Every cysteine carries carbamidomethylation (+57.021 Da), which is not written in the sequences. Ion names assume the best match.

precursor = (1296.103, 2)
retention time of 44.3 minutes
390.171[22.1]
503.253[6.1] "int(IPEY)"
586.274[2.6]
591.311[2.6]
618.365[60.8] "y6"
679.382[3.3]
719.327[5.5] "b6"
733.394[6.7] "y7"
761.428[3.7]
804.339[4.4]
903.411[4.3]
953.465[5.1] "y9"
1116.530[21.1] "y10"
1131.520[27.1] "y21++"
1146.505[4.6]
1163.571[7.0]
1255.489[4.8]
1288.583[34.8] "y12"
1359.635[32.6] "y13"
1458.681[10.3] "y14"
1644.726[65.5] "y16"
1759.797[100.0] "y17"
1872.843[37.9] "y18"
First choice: SEIPEYLN(deam)GEVAGDYGYDPFGLGK - 85%
Modifications: deamidation on N8
Molecular formula: C118H167N25O41
Calculated mass: 2590.1751 Da
Bond coverage: 11 of 23
Precursor neutral mass: 2590.191 Da
Order not fixed by the main ion series: S1-I3, P4-Y6, G9-E10, G13-D14, G16-Y17, P19-K24

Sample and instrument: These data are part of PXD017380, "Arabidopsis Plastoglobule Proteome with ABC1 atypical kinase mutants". The sample comes from Arabidopsis thaliana. Conditions of this sample: strain: Col-0; time: 2.5 weeks growth; medium: soil, 16 hour photoperiod. The protease here was trypsin. Analysis was carried out on Q Exactive.